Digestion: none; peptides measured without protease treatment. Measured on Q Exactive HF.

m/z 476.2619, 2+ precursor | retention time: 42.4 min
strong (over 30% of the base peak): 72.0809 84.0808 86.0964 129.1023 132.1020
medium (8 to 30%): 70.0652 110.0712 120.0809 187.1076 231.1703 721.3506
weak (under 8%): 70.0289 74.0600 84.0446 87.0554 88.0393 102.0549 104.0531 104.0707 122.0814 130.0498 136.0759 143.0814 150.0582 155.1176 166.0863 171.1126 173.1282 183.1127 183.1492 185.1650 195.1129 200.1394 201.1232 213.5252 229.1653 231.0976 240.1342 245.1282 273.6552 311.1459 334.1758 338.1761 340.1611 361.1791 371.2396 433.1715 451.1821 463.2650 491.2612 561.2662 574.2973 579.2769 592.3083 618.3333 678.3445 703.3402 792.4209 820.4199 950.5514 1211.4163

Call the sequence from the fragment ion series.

A precursor at m/z 476.2619 with charge 2+ means a neutral mass of 950.509 Da.

b ladder, starting at 1.007 for a proton, read from the N-terminus:
b2 143.0814: +142.0741 = tentatively A + A
b? 491.2612: +348.1798 = residues not identified by this step
b? 592.3083: +101.0471 = T
b? 721.3506: +129.0423 = E
b? 820.4199: +99.0693 = V
Delta (MH+ - H2O - last b): 113.09 = L/I

Sequence with mass gaps: <142.0741><348.1798>TEVL. Any L could be I.

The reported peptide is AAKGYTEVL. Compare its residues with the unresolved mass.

AA accounts for the 142.0741 gap (calc. 142.074).
KGY accounts for the 348.1798 gap (calc. 348.180).
Its calculated mass is 950.507 Da, and the precursor gives 950.509.

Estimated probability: 0.99
Peaks accounted for:
mz,ion
72.0809,imm(V)
86.0964,imm(L/I)
132.1020,y1+
84.0808,imm(K-NH3)
721.3506,b7+
231.1703,y2+
136.0759,imm(Y)
102.0549,imm(E)
703.3402,b7-H2O+
84.0446,imm(E-H2O)
820.4199,b8+
74.0600,imm(T)
491.2612,b5+
143.0814,b2+
592.3083,b6+
200.1394,AK internal
231.0976,TE internal
574.2973,b6-H2O+
792.4209,y7-NH3+
451.1821,GYTE internal
361.1791,b7++
463.2650,a5+